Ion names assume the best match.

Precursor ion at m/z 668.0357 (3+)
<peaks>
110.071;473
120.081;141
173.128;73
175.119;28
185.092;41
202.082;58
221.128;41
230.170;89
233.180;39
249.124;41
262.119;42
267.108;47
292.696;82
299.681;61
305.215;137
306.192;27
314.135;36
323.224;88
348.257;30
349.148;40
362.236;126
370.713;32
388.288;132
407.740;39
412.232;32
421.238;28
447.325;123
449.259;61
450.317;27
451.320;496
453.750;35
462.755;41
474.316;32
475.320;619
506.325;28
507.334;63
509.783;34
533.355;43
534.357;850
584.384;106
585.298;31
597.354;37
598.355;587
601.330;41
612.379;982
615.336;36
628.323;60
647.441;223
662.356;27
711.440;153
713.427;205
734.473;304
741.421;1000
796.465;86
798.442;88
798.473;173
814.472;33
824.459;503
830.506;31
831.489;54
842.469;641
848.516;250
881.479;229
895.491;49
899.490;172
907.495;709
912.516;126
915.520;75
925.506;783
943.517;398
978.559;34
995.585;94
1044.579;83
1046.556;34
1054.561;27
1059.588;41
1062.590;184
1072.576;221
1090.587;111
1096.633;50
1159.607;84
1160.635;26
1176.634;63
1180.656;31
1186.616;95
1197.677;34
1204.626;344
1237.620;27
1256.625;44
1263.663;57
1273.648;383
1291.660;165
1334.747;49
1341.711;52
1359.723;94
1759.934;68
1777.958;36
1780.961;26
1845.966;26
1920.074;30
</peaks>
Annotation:
mz,ion
451.320,y1 +K[TMTpro]
598.355,y2 +M[Oxidation]
299.681,y2++
711.440,y3 +I
798.473,y4 +S
912.516,y5 +N
1059.588,y6 +F
1160.635,y7 +T
362.236,b1 +[TMTpro]-G
475.320,b2 +I
612.379,b3 +H
741.421,b4 +E
842.469,b5 +T
943.517,b6 +T
1090.587,b7 +F
1204.626,b8 +N
1291.660,b9 +S
534.357,y2-CH4SO
647.441,y3-CH4SO
734.473,y4-CH4SO
848.516,y5-CH4SO
895.491,y5-NH3
995.585,y6-CH4SO
1096.633,y7-CH4SO
1197.677,y8-CH4SO
824.459,b5-H2O
925.506,b6-H2O
1072.576,b7-H2O
1186.616,b8-H2O
1273.648,b9-H2O
447.325,a2
584.384,a3
713.427,a4
814.472,a5
915.520,a6
1062.590,a7
1176.634,a8
1263.663,a9
662.356,precursor-NH3+++
202.082,int. NS
221.128,int. TF-CO
249.124,int. TF
262.119,int. FN
267.108,int. HE
349.148,int. FNS
110.071,immonium H
120.081,immonium F
305.215,intact tag
Ranking:
#1 [TMTpro]-GIHETTFNSIM[Oxidation]K[TMTpro] - 0.99
Modified residues: a TMTpro tag on the N-terminus, oxidation on M11 and a TMTpro tag on K12 | Chemical formula: C76[13C]14H146N18[15N]4O26S | Theoretical neutral mass: 2001.0850 Da | Precursor error: +0.1 ppm | Share of listed intensity explained: 77% | Backbone bonds with an ion: 11 of 11 | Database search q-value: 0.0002 | Residues the ladder does not order: none

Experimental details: In terms of species, the sample is from Rattus norvegicus. Conditions of this sample: material: hippocampus; time: young adult (8 weeks old at start); tmt mix: ethanol gavage and water gavage rats; fraction: 6. Protein digestion was performed with trypsin. The peptides were measured on Q Exactive HF.